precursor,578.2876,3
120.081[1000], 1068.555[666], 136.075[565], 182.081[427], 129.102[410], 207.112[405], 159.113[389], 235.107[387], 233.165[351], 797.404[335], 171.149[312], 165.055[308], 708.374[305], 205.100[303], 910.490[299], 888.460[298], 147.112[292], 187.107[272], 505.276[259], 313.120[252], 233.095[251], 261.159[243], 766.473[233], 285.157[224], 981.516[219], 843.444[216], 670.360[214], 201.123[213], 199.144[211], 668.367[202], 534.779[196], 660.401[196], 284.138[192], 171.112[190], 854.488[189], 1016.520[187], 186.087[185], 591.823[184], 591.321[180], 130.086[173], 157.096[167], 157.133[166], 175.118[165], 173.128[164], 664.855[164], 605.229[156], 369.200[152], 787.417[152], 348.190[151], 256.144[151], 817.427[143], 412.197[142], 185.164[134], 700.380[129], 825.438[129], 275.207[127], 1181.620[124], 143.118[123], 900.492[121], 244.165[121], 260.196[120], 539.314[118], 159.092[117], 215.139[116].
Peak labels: y1 (175.118) | y3 (369.200) | y5^2+ (285.157) | y6 (670.360) | y7 (817.427) | y8 (888.460) | y9 (1016.520) | b2 (171.112) | a2 (143.118) | Imm-F (120.081) | Imm-W (159.092)
Likeliest peptide: LGN[Deamidated]FPWQAFTSIHGR picked at isotope +1 (about even); LGN[Deamidated]FPWQ[Deamidated]AFTSIHGR (less likely)
Measured neutral mass: 1731.841 Da (M+1 peak)

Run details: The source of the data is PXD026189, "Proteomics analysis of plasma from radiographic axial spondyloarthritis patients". Sample source (organism): Homo sapiens. Plasma proteomics of biologic-naive axial spondyloarthritis patients before and during treatment with the TNF inhibitor adalimumab, sampled at baseline, day 3-5, week 2 and week 14. Patients were classified as responders or non-responders by ASAS20 at week 14 to find markers of treatment effect and response. Sample details: material: depleted plasma; treatment: adalimumab; clinical group: axial spondyloarthritis, non-responder. Digestion protease: trypsin. MS instrument: Q Exactive HF.